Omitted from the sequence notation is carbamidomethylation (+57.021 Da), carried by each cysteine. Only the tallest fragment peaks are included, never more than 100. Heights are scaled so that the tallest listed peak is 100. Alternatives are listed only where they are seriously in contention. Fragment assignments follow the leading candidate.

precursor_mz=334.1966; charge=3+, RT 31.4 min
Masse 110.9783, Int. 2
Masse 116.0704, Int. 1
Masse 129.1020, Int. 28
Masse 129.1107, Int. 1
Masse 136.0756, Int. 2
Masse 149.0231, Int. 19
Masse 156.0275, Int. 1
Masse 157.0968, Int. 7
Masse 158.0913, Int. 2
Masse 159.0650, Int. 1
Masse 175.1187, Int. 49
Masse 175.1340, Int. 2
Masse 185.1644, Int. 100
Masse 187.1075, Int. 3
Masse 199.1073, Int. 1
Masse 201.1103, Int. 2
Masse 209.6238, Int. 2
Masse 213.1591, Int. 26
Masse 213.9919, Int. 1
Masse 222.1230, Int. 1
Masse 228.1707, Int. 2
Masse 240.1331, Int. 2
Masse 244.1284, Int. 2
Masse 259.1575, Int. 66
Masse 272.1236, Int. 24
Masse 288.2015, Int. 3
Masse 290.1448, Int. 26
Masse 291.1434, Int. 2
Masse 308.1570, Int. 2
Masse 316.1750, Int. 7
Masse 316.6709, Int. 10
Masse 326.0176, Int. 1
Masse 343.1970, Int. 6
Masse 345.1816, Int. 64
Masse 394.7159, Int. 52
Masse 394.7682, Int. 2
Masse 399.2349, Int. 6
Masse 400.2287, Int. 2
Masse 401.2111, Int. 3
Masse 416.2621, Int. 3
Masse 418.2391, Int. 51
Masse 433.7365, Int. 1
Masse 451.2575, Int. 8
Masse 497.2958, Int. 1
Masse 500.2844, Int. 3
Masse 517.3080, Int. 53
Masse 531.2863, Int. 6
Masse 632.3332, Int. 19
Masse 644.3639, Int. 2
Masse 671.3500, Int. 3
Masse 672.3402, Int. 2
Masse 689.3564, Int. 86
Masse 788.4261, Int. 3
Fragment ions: 129.1020: int. VG-CO, 157.0968: int. VG, 158.0913: y1-NH3, 175.1187: y1, 185.1644: a2, 201.1103: y3-NH3 2+, 209.6238: y3 2+, 213.1591: b2, 228.1707: int. VK, 244.1284: int. KD, 259.1575: y4 2+, 272.1236: int. VGD, 290.1448: y2, 308.1570: y5-NH3 2+, 316.6709: y5 2+, 343.1970: int. DVK, 345.1816: y6 2+, 394.7159: y7 2+, 400.2287: y3-H2O, 401.2111: y3-NH3, 418.2391: y3, 451.2575: y8 2+, 500.2844: y4-NH3, 517.3080: y4, 632.3332: y5, 671.3500: y6-H2O, 689.3564: y6, 788.4261: y7
Ranked matches:
1) VLVGDVKDR, 99%
Molecular formula: C43H77N13O14
Calculated mass: 999.5713 Da
Measured neutral mass: 999.568 Da

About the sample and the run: The material is from Homo sapiens. Tandem mass spectra were obtained by HCD.